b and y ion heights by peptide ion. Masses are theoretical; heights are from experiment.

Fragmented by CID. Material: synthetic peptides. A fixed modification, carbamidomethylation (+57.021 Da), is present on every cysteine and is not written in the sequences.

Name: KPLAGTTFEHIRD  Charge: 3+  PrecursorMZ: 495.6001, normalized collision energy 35
226.155 1 b2+
270.648 6 y4++
290.146 4 y2+
335.169 2 y5++
403.230 9 y3+
408.704 5 y6++
410.276 3 b4+
459.227 5 y7++
467.298 10 b5+
473.256 6 b9++
538.262 7 y9++
540.289 12 y4+
541.785 6 b10++
573.781 10 y10++
598.327 2 b11++
630.323 18 y11++
669.393 15 b7+
678.849 100 y12++
816.461 5 b8+
945.504 2 b9+
1075.517 1 y9+
1146.554 1 y10+

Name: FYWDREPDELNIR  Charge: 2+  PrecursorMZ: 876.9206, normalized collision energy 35
288.203 2 y2+
311.139 2 b2+
402.246 3 y3+
497.218 1 b3+
515.330 22 y4+
571.302 81 y9++
612.245 1 b4+
619.759 1 b9++
628.815 2 y10++
644.373 100 y5+
676.301 2 b10++
721.855 6 y11++
733.323 3 b11++
759.400 3 y6+
768.346 11 b5+
789.865 2 b12++
803.386 3 y12++
856.452 47 y7+
897.389 16 b6+
985.495 13 y8+
994.442 1 b7+
1109.469 99 b8+
1238.511 18 b9+
1351.595 5 b10+
1465.638 8 b11+
1578.722 6 b12+

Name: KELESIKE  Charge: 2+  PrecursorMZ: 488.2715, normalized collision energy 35
148.060 11 y1+
258.145 9 b2+
276.155 31 y2+
294.155 4 b5++
371.229 11 b3+
389.239 6 y3+
414.745 12 b7++
424.224 27 y7++
476.271 25 y4+
500.271 7 b4+
587.304 10 b5+
605.314 13 y5+
700.388 100 b6+
718.398 47 y6+
828.483 33 b7+
847.441 62 y7+

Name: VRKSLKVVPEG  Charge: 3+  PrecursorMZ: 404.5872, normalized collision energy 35
302.135 12 y3+
356.745 5 b6++
384.272 5 b3+
455.813 79 b8++
500.271 2 y5+
504.340 33 b9++
568.861 100 b10++

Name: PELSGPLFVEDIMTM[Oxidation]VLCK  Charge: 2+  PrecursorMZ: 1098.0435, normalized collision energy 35
340.187 9 b3+
420.228 16 y3+
427.219 9 b4+
484.240 19 b5+
519.296 12 y4+
563.769 2 y9++
581.293 5 b6+
666.331 19 y5+
677.824 5 y11++
694.377 16 b7+
751.359 2 y12++
767.379 33 y6+
807.901 5 y13++
841.445 49 b8+
856.427 9 y14++
884.938 12 y15++
898.419 44 y7+
928.454 7 y16++
940.514 47 b9+
984.996 44 y17++
1011.504 49 y8+
1069.556 30 b10+
1126.531 35 y9+
1184.583 35 b11+
1255.573 93 y10+
1297.667 19 b12+
1354.641 100 y11+
1428.708 19 b13+
1501.710 56 y12+
1529.756 7 b14+
1614.794 5 y13+
1676.791 7 b15+
1711.847 49 y14+
1768.868 33 y15+
1775.859 7 b16+
1855.900 21 y16+
1888.943 12 b17+
1968.984 5 y17+

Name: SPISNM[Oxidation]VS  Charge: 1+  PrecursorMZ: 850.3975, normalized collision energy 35
298.176 1 b3+
352.154 2 y3+
466.197 2 y4+
499.251 11 b5+
553.229 13 y5+
646.286 25 b6+
666.313 4 y6+
745.355 100 b7+
763.365 4 y7+

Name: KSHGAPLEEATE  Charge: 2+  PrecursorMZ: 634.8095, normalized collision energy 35
216.134 2 b2+
249.108 11 y2+
320.145 2 y3+
353.193 5 b3+
410.215 3 b4+
449.188 3 y4+
475.241 7 b9++
481.252 24 b5+
510.759 33 b10++
561.283 100 b11++
570.762 2 y11++
578.230 3 y5+
691.314 7 y6+
788.367 33 y7+
820.431 15 b8+
859.404 2 y8+
916.426 7 y9+
949.474 13 b9+
1020.511 29 b10+
1053.485 6 y10+
1121.559 3 b11+
1140.517 2 y11+